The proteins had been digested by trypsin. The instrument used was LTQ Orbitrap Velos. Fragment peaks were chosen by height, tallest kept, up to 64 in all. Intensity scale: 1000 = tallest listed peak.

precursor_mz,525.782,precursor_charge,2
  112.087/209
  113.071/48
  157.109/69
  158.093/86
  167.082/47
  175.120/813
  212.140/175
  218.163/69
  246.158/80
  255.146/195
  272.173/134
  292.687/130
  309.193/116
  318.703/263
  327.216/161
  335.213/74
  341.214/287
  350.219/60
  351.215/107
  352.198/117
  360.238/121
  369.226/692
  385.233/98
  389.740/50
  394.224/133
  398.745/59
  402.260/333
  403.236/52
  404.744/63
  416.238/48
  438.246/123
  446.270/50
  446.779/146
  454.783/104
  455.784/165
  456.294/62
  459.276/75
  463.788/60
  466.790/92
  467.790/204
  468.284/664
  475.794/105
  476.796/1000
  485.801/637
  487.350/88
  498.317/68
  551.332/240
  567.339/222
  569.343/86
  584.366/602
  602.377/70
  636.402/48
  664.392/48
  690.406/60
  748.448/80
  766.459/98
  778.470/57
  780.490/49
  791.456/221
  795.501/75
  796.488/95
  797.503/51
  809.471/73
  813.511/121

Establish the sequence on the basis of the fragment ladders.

Since the precursor at m/z 525.782 has charge 2+, its neutral mass is 1049.549 Da.

y ladder (C-terminus first), start = water + proton (19.018):
y1 175.120: +156.102 = R
y2 272.173: +97.053 = P
y3 369.226: +97.053 = P
Subtract the last y ion from the whole peptide (MH+): 681.33 = an unassigned stretch

b ladder, starting at 1.007 for a proton, read from the N-terminus:
b1 246.158: +245.151 = T with the terminal +144.10
b2 402.260: +156.102 = R

Joining the ladders at b 402.260 and y 369.226: 280.08 = an unassigned stretch

So far the sequence reads (+144.10)-TR[280.08 Da]PPR, with masses in place of the unread parts.

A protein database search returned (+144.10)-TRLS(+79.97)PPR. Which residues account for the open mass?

280.08 Da is LS(+79.97), whose residues add up to 280.082.
The whole peptide comes to 1049.550 Da, against 1049.549 measured.

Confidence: almost certain, 99%
Marked peaks:
mz,ion
175.12,y1
272.17,y2
369.23,y3
246.16,b1
402.26,b2
157.11,y1-H2O
158.09,y1-NH3
255.15,y2-NH3
351.22,y3-H2O
352.20,y3-NH3
438.25,y4-H3PO4
551.33,y5-H3PO4
385.23,b2-NH3
498.32,b3-NH3
584.37,b4-H3PO4
292.69,b4-H3PO4++
341.21,b5-H3PO4++
778.47,b6-H3PO4
389.74,b6-H3PO4++
218.16,a1
487.35,a3
476.80,p-H3PO4++
112.09,imm(R-NH3)